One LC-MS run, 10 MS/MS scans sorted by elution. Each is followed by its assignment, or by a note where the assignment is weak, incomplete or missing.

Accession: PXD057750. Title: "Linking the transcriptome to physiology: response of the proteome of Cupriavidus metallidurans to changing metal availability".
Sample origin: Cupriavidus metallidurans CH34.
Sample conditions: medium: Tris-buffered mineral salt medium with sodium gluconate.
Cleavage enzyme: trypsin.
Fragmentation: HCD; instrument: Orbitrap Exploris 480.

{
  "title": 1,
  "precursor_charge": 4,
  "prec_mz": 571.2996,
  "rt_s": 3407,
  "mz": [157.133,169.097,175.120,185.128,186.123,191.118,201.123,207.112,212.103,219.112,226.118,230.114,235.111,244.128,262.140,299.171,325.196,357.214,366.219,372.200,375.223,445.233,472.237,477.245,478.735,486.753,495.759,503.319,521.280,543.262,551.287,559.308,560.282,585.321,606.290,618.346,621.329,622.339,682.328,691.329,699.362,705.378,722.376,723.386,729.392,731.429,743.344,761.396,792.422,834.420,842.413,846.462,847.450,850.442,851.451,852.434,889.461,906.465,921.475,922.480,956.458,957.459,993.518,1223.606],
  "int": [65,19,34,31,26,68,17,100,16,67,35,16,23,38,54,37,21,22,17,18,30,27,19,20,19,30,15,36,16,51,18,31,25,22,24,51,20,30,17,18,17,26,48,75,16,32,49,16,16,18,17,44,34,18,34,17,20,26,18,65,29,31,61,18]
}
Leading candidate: LPARPH[+57.0215]TTQTEFDIDKIDK
Estimated confidence: less likely
Alternatives: [+57.0215]-LPARPHTTQTEFDIDKIDK [less likely]
Same sequence; the site is what is uncertain.
Identified fragments (first sequence): y2 (262.140) | y3 (375.223) | y4 (503.319) | y5 (618.346) | y6 (731.429) | y6++ (366.219) | y7 (846.462) | y8 (993.518) | y10 (1223.606) | y2-H2O (244.128) | y3-H2O (357.214) | b9-H2O++ (521.280) | parent+++ (761.396) | internal PAR (325.196) | internal DIDK (472.237)

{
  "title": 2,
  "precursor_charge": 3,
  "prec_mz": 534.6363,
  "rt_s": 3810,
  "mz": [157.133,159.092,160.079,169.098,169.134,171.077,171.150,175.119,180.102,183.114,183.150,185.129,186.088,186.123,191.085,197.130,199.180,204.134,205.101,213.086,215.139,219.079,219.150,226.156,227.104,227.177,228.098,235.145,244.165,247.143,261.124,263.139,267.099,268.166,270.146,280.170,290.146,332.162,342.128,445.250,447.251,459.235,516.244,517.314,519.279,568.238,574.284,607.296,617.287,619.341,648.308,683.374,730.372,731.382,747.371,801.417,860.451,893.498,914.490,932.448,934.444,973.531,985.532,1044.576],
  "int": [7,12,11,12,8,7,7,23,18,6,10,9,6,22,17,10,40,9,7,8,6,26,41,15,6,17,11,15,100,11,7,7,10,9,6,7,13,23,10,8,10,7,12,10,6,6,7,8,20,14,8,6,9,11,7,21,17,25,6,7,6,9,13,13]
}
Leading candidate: ILM[+15.9949]ALALTK[+57.0215]TNDPK
Estimated confidence: more likely than not
Identified fragments: y2 (244.165) | y3++ (180.102) | y5 (574.284) | y7 (860.451) | y8 (973.531) | y9 (1044.576) | b2 (227.177) | b4 (445.250) | y2-H2O (226.156) | a2 (199.180) | internal K[+57.0215]TND (516.244)

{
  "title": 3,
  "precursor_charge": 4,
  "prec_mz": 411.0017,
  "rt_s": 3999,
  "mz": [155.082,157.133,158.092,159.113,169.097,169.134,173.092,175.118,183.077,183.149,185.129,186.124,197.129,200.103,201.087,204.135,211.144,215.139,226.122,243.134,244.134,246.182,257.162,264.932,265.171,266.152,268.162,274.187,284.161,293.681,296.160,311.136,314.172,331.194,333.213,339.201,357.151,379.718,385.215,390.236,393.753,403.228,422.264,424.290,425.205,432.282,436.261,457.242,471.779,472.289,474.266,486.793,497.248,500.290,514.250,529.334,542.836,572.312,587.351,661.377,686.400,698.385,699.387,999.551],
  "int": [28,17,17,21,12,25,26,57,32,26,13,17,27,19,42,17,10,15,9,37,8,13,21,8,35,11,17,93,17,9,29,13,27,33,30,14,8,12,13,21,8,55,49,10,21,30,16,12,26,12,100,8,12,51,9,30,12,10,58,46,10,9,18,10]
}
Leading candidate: AGKPLH[+57.0215]PLAGLPVSVK
Estimated confidence: less likely
Alternatives: AGK[+57.0215]PLHPLAGLPVSVK [less likely]; [+57.0215]-AGKPLHPLAGLPVSVK [less likely]
Same sequence; the site is what is uncertain.
Identified fragments (first sequence): y2 (246.182) | y3 (333.213) | y4 (432.282) | y5 (529.334) | y5++ (265.171) | b3 (257.162) | b6 (661.377) | b6++ (331.194) | b7++ (379.718) | b8++ (436.261) | b9++ (471.779) | b10++ (500.290) | b4-NH3++ (169.097) | internal PVS-H2O (266.152) | internal PVS (284.161) | internal PLAG (339.201) | internal PLH[+57.0215]PLA (686.400)

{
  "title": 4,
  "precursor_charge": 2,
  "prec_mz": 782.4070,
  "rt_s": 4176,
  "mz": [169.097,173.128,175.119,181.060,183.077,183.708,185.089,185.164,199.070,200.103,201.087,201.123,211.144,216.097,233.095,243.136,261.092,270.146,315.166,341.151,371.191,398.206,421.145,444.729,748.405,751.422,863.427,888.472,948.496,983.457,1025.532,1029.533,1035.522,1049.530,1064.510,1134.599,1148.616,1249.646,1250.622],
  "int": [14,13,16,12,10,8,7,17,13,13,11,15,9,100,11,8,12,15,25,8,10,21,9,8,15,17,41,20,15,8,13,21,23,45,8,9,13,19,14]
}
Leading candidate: SQVTVSVN[+0.9840]GSVQMVK
Estimated confidence: highly likely
Elemental formula: C65H114N18O24S
Matched intensity: 46%
Identified fragments: y7 (748.405) | y8 (863.427) | y10 (1049.530) | y12 (1249.646) | b2 (216.097) | b3 (315.166) | b2-NH3 (199.070) | b4-H2O (398.206) | internal VT-CO (173.128) | internal VT (201.123)

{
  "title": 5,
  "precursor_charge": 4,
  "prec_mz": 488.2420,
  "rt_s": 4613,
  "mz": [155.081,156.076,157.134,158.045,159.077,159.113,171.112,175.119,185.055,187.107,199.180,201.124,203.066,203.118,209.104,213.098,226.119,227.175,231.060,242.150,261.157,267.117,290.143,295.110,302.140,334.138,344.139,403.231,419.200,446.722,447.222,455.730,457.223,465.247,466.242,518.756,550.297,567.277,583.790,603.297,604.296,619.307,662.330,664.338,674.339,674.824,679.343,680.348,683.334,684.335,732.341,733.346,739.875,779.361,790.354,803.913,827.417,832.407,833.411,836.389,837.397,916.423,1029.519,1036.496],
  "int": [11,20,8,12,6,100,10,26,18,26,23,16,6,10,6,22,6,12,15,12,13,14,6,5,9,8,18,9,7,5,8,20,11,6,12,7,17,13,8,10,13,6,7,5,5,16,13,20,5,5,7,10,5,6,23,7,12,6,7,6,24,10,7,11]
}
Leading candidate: N[+0.9840]DIGAIQAHLHDAQGFNK
Estimated confidence: highly likely
Elemental formula: C84H128N26O28
Matched intensity: 19%
Identified fragments: y2 (261.157) | y4 (465.247) | y6 (664.338) | y7 (779.361) | y8 (916.423) | y9 (1029.519) | y10++ (583.790) | y11++ (619.307) | y12++ (683.334) | y13++ (739.875) | y15++ (803.913) | b2 (231.060) | b3 (344.139) | y12-H2O++ (674.339) | y12-NH3++ (674.824) | b6-H2O (567.277) | b16-H2O++ (836.389) | a2 (203.066)

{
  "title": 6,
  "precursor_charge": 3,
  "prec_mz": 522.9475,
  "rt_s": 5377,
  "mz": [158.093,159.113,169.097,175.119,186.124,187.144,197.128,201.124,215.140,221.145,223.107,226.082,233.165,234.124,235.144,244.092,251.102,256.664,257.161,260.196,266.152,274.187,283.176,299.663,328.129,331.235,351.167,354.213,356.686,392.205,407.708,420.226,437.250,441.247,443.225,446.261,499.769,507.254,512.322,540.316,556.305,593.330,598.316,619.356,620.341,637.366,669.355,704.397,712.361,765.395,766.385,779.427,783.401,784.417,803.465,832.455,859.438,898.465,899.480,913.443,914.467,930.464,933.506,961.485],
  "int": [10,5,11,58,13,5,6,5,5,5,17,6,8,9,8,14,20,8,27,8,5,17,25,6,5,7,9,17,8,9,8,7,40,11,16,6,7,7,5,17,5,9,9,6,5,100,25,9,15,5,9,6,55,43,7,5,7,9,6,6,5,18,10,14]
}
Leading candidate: APK[+57.0215]SVENFLSYVR
Estimated confidence: about even
Alternatives: [+57.0215]-APKSVENFLSYVR [less likely]
Same sequence; the site is what is uncertain.
Identified fragments (first sequence): y1 (175.119) | y2 (274.187) | y3 (437.250) | y5 (637.366) | b2 (169.097) | b3 (354.213) | b4 (441.247) | b5 (540.316) | b6 (669.355) | b7 (783.401) | b7++ (392.205) | b8 (930.464) | y1-NH3 (158.093) | y2-NH3 (257.161) | y3-NH3 (420.226) | y4-NH3 (507.254) | y5-H2O (619.356) | y5-NH3 (620.341) | y10-H2O++ (598.316) | b7-H2O (765.395) | b8-NH3 (913.443) | a5 (512.322) | internal LS (201.124) | internal SY-CO (223.107) | internal EN-H2O (226.082) | internal EN (244.092) | internal SY (251.102) | internal PK[+57.0215] (283.176) | internal PK[+57.0215]SVEN (712.361)

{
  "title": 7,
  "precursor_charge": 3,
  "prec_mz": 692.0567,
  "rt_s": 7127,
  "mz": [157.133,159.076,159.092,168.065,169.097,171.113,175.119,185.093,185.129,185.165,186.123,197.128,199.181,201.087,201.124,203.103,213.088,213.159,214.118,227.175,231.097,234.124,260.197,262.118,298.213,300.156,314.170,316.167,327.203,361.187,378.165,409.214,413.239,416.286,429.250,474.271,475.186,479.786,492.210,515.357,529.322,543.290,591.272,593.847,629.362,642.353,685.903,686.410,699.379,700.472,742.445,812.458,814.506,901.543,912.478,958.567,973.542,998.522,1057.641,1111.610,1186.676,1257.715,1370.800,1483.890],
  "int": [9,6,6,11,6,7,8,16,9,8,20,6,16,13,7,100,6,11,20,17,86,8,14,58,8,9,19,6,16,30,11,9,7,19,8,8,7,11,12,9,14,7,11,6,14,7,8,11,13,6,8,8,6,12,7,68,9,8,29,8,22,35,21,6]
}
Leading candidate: TEFNVILAEVGSNK[+57.0215]VGVIK
Estimated confidence: highly likely
Elemental formula: C93H156N24O29
Matched intensity: 84%
Identified fragments: y2 (260.197) | y4 (416.286) | y5 (515.357) | y6 (700.472) | y7 (814.506) | y8 (901.543) | y9 (958.567) | y9++ (479.786) | y10 (1057.641) | y10++ (529.322) | y11 (1186.676) | y11++ (593.847) | y12 (1257.715) | y12++ (629.362) | y13 (1370.800) | y13++ (685.903) | y14 (1483.890) | y14++ (742.445) | b2 (231.097) | b3 (378.165) | b4 (492.210) | b5 (591.272) | b2-H2O (213.088) | b4-NH3 (475.186) | a2 (203.103) | internal LA-CO (157.133) | internal LA (185.129) | internal VI-CO (185.165) | internal NV-CO (186.123) | internal IL-CO (199.181) | internal AE (201.087) | internal VI (213.159) | internal NV (214.118) | internal IL (227.175) | internal FN-CO (234.124) | internal FN (262.118) | internal ILA (298.213) | internal AEV (300.156) | internal LAE (314.170) | internal NVI (327.203) | internal FNV (361.187) | internal LAEV (413.239) | internal FNVI (474.271) | y13++ isotope (686.410)

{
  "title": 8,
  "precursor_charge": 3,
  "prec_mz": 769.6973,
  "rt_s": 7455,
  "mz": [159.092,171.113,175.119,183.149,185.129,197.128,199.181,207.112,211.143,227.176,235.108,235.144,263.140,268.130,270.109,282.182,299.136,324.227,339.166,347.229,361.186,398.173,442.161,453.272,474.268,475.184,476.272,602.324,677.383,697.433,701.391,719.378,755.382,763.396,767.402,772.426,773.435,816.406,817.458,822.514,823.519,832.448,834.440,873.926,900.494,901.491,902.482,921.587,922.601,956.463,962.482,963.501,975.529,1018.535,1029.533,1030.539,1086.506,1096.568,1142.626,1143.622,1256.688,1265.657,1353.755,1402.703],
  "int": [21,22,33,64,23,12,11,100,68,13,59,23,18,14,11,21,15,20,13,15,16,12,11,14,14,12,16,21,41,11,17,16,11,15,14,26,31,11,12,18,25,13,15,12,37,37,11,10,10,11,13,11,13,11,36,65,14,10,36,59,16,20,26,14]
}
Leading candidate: YAYYDAASHGLNFAGMVESLK
Estimated confidence: almost certain
Elemental formula: C105H151N25O32S
Matched intensity: 22%
Identified fragments: y3 (347.229) | y4 (476.272) | y7 (763.396) | y8 (834.440) | y12 (1265.657) | y13 (1402.703) | y16++ (816.406) | y17++ (873.926) | b2 (235.108) | b3 (398.173) | y9-H2O (963.501) | a2 (207.112) | internal YYD (442.161)

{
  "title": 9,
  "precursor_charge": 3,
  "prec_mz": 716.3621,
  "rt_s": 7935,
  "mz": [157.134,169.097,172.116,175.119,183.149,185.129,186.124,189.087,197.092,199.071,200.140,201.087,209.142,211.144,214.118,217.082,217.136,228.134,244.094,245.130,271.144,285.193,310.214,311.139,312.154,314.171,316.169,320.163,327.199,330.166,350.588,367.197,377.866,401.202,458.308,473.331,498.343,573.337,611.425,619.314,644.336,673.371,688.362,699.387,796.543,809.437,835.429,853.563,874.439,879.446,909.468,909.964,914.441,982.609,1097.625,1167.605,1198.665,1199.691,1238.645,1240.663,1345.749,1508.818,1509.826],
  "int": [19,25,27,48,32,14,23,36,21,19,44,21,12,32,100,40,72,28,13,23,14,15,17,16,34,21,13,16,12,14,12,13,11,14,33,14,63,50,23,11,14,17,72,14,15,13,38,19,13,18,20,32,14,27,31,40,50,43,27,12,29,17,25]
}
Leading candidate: DTLAELEHAFK[+58.0055]FNDAVLR
Estimated confidence: more likely than not
Identified fragments: y1 (175.119) | y4 (458.308) | y5 (573.337) | y9 (1167.605) | y10 (1238.645) | y11++ (688.362) | y13++ (809.437) | y15++ (909.468) | y16+++ (644.336) | b2 (217.082) | b3 (330.166) | b4 (401.202) | b2-H2O (199.071) | b3-H2O (312.154) | a2 (189.087) | internal LAE (314.171) | y15++ isotope (909.964)

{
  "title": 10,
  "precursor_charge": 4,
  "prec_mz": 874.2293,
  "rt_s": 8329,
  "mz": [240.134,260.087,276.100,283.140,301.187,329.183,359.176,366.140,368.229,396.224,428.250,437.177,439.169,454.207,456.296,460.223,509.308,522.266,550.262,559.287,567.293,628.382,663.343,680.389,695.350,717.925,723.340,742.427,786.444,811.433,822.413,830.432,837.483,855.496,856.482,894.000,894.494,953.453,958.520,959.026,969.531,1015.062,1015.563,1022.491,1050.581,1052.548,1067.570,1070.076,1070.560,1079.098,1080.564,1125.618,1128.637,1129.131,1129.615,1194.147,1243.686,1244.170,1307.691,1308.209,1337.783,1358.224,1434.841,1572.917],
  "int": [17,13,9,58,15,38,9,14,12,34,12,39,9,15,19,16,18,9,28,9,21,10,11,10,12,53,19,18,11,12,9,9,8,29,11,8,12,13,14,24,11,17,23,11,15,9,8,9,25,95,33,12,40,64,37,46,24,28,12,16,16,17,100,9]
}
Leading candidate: GNPNALIVTGAVMVGAIETNHPPVTLK[+57.0215]NATPIAR
Estimated confidence: more likely than not
Identified fragments: y4 (456.296) | y6 (628.382) | y7 (742.427) | y12 (1337.783) | y13 (1434.841) | y13++ (717.925) | y14++ (786.444) | y16++ (894.000) | y17++ (958.520) | y18++ (1015.062) | y19++ (1050.581) | y20++ (1079.098) | y21++ (1128.637) | y22++ (1194.147) | y23++ (1243.686) | y25++ (1307.691) | y26++ (1358.224) | b5 (454.207) | b6 (567.293) | y20-H2O++ (1070.076) | b4-NH3 (366.140) | b5-NH3 (437.177) | b6-NH3 (550.262) | b7-NH3 (663.343) | b22-NH3++ (1070.560) | internal PNA (283.140) | internal VTGA (329.183) | internal GAVM (359.176) | internal PNAL (396.224) | internal PNALI (509.308) | y16++ isotope (894.494) | y17++ isotope (959.026) | y18++ isotope (1015.563) | y21++ isotope (1129.131)